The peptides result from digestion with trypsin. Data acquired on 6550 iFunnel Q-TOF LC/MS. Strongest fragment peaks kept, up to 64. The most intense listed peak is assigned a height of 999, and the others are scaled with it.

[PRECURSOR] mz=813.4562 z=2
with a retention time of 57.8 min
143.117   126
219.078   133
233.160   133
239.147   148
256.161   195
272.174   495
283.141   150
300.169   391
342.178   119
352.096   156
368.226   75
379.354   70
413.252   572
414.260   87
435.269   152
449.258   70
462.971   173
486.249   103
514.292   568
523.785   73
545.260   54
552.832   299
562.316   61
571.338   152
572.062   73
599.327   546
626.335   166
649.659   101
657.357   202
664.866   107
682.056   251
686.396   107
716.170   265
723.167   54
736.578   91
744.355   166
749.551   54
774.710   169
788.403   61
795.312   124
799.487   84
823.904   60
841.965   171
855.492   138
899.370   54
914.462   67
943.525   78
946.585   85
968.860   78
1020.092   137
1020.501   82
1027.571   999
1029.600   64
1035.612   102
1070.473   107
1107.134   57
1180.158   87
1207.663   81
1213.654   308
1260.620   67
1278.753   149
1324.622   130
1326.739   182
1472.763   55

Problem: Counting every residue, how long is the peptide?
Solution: 13 residues in total.

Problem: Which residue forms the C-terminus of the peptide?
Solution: Arginine (R)

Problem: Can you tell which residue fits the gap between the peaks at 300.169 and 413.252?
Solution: The spacing comes out at 113.083. That corresponds to leucine or isoleucine (L/I), residue mass 113.084.

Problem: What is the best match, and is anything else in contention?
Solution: WLLWPMLFPVAPR
Match confidence: confident, 99%
Close rivals: none

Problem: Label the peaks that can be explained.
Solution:
y2	272.17
y6	686.40
y7	799.49
y9	1027.57
y9++	514.29
y10	1213.65
y11	1326.74
b2	300.17
b3	413.25
b4	599.33
a4	571.34

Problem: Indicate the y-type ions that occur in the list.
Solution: y2, y6, y7, y9, y10 and y11.